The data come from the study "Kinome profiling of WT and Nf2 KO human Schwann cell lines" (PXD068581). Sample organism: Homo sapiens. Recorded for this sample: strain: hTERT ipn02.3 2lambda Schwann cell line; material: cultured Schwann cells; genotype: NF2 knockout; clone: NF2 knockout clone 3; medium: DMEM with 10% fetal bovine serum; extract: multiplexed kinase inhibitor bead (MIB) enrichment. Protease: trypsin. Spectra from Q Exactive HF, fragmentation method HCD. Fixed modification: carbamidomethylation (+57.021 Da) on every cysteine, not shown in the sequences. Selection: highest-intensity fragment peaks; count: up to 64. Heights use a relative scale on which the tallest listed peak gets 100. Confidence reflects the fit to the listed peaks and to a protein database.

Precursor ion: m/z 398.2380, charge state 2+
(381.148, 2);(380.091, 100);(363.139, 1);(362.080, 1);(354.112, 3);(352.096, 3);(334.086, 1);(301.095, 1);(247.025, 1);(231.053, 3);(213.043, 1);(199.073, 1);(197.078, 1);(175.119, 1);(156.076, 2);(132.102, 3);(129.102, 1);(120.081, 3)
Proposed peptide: QHITLAL (very low, 30%)
Peak assignments:
y1+: 132.102